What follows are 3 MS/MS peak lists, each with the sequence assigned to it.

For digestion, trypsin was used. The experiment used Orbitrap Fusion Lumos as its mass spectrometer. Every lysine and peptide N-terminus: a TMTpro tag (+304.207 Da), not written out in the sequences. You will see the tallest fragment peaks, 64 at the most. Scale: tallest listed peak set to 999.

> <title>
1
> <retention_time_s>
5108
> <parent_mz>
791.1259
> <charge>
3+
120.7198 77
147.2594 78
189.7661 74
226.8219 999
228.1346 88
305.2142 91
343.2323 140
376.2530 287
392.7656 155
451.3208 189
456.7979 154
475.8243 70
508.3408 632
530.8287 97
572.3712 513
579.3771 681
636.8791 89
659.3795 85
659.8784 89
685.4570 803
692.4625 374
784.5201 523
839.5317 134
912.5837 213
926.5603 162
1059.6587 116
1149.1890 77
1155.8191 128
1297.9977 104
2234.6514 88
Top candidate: APVIVQFSNGGASFIAGK (0.99)
Labelled peaks:
* 685.4570 = b4
* 579.3771 = y3
* 508.3408 = y2
* 784.5201 = b5
* 572.3712 = b3
* 692.4625 = y4
* 376.2530 = b1
* 912.5837 = b6
* 451.3208 = y1
* 926.5603 = y6
* 839.5317 = y5
* 1059.6587 = b7
* 305.2142 = tag ion
* 228.1346 = VQ internal

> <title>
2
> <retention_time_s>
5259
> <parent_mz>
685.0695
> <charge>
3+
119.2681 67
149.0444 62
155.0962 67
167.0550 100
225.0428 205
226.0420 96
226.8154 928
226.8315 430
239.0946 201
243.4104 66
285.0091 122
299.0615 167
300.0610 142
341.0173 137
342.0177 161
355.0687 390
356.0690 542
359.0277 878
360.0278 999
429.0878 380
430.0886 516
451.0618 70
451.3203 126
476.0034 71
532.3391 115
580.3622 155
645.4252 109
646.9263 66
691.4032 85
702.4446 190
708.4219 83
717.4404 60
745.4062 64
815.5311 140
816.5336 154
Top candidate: NLLGLMQGTLQEK (0.90)
Labelled peaks:
* 702.4446 = b4
* 580.3622 = y2
* 815.5311 = b5
* 451.3203 = y1
* 532.3391 = b2
* 645.4252 = b3
* 708.4219 = y3

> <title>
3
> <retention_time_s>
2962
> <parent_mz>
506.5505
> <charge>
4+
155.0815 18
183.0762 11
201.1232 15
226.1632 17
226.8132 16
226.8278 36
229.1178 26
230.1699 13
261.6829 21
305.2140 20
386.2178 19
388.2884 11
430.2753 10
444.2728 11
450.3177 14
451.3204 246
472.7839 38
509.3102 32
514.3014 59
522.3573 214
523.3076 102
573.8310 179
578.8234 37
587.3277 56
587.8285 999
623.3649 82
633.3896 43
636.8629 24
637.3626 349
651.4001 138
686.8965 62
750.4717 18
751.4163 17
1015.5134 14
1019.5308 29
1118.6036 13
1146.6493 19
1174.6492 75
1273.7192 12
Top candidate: RIQNAGTEVVEAK (0.99)
Labelled peaks:
* 587.8285 = b8²⁺
* 637.3626 = b9²⁺
* 451.3204 = y1
* 522.3573 = y2
* 651.4001 = y3
* 523.3076 = b7²⁺
* 1174.6492 = b8
* 686.8965 = b10²⁺
* 514.3014 = b7-H2O²⁺
* 633.3896 = y3-H2O
* 472.7839 = b6²⁺
* 578.8234 = b8-H2O²⁺
* 229.1178 = EV internal
* 261.6829 = y2²⁺
* 305.2140 = tag ion
* 1146.6493 = a8
* 750.4717 = y4
* 226.1632 = y1²⁺
* 751.4163 = b11²⁺
* 201.1232 = EV-CO internal
* 1273.7192 = b9
* 444.2728 = b5²⁺